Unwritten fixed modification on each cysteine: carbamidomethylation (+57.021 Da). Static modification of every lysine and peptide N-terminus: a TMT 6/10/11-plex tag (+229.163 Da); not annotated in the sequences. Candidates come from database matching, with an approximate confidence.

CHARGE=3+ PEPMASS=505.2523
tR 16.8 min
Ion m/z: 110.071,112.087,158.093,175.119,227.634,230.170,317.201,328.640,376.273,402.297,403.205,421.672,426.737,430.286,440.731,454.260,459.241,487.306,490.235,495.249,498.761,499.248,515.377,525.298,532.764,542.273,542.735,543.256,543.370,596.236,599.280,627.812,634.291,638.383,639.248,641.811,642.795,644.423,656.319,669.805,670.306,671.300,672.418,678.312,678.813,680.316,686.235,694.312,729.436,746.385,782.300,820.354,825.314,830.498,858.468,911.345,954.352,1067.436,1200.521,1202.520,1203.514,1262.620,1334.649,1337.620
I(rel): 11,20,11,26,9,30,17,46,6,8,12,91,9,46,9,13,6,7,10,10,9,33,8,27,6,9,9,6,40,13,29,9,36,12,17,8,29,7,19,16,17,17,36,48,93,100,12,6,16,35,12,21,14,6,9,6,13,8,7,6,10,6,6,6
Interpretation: SLLEGEGSSGGGGR + a sodium ion in place of a proton (+21.982 Da) (site open)
How sure: probable
Organism: Homo sapiens
Neutral mass: 1512.735 Da
Interpreted peaks: R-NH3 immonium at 112.087; y1-NH3 at 158.093; y1 at 175.119; intact tag at 230.170; b1 at 317.201; y5 at 403.205; y10^2 at 421.672; b2 at 430.286; y6 at 490.235; parent-H2O^3 at 499.248; a3 at 515.377; y12^2 at 542.735; b3 at 543.370; y13^2 at 599.280; y8 at 634.291; a4 at 644.423; b4 at 672.418; b5 at 729.436; y10-NH3 at 825.314; y11-NH3 at 954.352; y12-NH3 at 1067.436

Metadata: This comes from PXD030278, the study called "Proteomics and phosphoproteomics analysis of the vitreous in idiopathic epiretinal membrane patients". Sample origin: Homo sapiens. Cleavage enzyme: trypsin. Acquisition details: instrument Orbitrap Exploris 480, fragmentation HCD.